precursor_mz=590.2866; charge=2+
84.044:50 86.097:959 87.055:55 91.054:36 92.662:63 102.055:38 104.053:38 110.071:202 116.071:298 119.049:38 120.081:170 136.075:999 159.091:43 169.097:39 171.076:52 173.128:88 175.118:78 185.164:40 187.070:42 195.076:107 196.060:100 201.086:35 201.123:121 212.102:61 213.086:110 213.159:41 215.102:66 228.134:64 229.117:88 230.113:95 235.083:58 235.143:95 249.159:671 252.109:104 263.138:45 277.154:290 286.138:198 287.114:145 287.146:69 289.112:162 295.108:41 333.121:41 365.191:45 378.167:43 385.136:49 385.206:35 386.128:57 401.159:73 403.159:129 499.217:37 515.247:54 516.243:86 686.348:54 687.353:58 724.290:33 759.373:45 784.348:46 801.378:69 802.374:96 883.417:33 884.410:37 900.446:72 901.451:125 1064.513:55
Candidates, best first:
1. VENSMYIINP	45%
Fragment annotation: 116.071 [y1], 230.113 [y2], 229.117 [b2], 724.290 [b6], 1064.513 [b9], 212.102 [y2-H2O], 213.086 [y2-NH3], 201.123 [a2], 333.121 [NSM internal], 84.044 [Imm-E-H2O], 86.097 [Imm-L/I], 87.055 [Imm-N], 102.055 [Imm-E], 104.053 [Imm-M], 136.075 [Imm-Y]

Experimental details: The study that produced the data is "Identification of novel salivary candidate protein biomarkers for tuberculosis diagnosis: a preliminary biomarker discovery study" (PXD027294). Sample origin: Homo sapiens. Experimental condition: material: saliva. Protease for the digest: trypsin. Run on Q Exactive, fragmented with HCD.